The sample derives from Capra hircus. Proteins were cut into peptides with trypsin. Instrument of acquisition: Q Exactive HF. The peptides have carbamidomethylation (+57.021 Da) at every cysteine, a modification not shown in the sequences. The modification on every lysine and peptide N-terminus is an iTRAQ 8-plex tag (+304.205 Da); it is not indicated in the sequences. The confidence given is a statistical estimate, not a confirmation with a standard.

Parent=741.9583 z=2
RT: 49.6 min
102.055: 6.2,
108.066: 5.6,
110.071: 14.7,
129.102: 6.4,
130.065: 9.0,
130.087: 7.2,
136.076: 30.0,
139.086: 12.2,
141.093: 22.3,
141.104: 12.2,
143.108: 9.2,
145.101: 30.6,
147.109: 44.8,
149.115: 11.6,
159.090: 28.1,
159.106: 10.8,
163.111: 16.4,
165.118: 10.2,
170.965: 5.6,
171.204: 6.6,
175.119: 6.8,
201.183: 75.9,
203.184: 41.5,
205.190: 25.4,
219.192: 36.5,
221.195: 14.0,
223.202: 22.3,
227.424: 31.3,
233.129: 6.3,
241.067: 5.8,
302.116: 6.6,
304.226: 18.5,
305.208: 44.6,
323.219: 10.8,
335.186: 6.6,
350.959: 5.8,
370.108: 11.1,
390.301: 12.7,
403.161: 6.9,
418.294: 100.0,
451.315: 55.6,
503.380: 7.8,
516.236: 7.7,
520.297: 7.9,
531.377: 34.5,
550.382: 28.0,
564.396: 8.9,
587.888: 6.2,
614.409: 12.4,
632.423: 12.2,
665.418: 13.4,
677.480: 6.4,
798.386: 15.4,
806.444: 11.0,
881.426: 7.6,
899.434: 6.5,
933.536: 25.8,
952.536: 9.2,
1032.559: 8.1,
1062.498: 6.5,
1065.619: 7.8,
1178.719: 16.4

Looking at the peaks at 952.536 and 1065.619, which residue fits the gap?
That is a gap of 113.083, so it matches leucine or isoleucine (L/I) (residue mass 113.084).

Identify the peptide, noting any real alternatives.
LLTWDVK 0.98

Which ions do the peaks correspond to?
159.090 immonium W, 305.208 whole tag, 390.301 a1, 403.161 int(TWD), 418.294 b1, 451.315 y1, 503.380 a2, 531.377 b2, 550.382 y2, 614.409 b3-H2O, 632.423 b3, 665.418 y3, 933.536 b5, 952.536 y5, 1065.619 y6
Probable second peptide in the scan: GGTYDTYVGSGWLIK, charge 3, m/z 742.41; its peaks: 520.297 b3, 564.396 y2, 677.480 y3, 798.386 b5, 899.434 b6, 1062.498 b7